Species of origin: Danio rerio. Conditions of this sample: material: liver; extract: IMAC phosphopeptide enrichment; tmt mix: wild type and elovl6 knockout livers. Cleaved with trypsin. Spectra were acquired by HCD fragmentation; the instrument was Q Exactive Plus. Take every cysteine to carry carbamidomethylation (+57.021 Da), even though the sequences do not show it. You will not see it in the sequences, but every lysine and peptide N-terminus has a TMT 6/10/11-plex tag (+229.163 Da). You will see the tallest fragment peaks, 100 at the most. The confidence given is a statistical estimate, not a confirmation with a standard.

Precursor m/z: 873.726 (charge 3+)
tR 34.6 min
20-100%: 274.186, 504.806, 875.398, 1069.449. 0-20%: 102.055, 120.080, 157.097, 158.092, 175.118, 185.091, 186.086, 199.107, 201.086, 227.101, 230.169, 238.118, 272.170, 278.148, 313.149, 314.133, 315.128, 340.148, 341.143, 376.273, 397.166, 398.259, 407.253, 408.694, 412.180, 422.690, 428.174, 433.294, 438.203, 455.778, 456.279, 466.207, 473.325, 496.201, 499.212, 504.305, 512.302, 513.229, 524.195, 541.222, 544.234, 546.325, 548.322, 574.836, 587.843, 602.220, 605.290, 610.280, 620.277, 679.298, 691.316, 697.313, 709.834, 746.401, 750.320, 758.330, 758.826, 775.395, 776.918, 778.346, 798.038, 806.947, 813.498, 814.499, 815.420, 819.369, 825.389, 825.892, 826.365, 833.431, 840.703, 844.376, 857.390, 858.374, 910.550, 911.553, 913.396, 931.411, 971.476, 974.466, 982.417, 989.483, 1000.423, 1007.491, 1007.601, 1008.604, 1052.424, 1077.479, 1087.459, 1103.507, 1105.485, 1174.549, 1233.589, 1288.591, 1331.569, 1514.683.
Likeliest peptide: S[+79.9663]VNSFSSSPENAEVPSACADVR 0.99
Molecular formula: C102[13C]4H169N29[15N]O43PS | Explained intensity: 63% | Cleavages seen: 16 of 21 | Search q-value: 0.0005 | Source protein: APG16-like 1 (atg16l1, A0A8M1N5D3) | Taxon: Danio rerio | Neutral mass: 2618.156 Da | Order not fixed by the main ion series: V2-N3, P9-E10, C18-D20
Interpreted peaks: 102.055 imm. E; 120.080 imm. F; 157.097 int(SP-CO); 158.092 y(1)-NH3; 175.118 y(1); 185.091 int(SP); 186.086 int(NA); 199.107 int(PE-CO); 201.086 int(AE); 227.101 int(PE); 230.169 cleaved tag; 274.186 y(2); 314.133 int(SPE); 315.128 int(ENA); 341.143 int(PEN); 397.166 b(1); 398.259 b(2)-H3PO4; 412.180 int(PENA); 428.174 int(SPEN); 438.203 y(8)^2; 512.302 b(3)-H3PO4; 541.222 int(PENAE); 602.220 int(PSACAD); 610.280 b(3); 620.277 y(5); 679.298 b(4)-H2O; 691.316 y(6); 697.313 b(4); 746.401 b(5)-H3PO4; 778.346 y(7); 826.365 b(5)-H2O; 833.431 b(6)-H3PO4; 844.376 b(5); 857.390 y(8)-H2O; 858.374 y(8)-NH3; 875.398 y(8); 913.396 b(6)-H2O; 931.411 b(6); 974.466 y(9); 1000.423 b(7)-H2O; 1007.491 b(8)-H3PO4; 1087.459 b(8)-H2O; 1103.507 y(10); 1174.549 y(11); 1233.589 b(10)-H3PO4; 1288.591 y(12); 1331.569 b(10); 1514.683 y(14)